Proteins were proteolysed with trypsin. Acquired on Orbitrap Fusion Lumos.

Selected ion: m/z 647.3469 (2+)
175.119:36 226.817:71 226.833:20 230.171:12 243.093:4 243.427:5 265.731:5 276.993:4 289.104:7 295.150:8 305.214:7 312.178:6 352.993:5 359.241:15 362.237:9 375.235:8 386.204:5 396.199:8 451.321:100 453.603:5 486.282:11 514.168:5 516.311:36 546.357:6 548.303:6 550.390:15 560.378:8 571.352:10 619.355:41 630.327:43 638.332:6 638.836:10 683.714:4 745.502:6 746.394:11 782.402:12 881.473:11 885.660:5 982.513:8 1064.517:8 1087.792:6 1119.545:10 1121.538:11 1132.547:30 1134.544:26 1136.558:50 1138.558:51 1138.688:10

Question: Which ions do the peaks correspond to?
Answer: 175.119: y1 +R | 312.178: y2 +H | 746.394: y6 | 548.303: b2 +[+304.2071]-NE | 782.402: b4 +AY | 881.473: b5 +V | 982.513: b6 +T | 295.150: y2-NH3 | 396.199: y3-NH3 | 638.332: p-H2O++ | 638.836: p-NH3++ | 305.214: cleaved tag

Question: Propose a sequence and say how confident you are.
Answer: [+304.2071]-NEAYVTHR
ID confidence: 0.95
Also possible: none found

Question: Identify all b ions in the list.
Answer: b2, b4, b5 and b6.

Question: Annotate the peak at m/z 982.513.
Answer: m/z 982.513 is labelled b6, which refers to the first 6 residues (NEAYVT), charge 1+.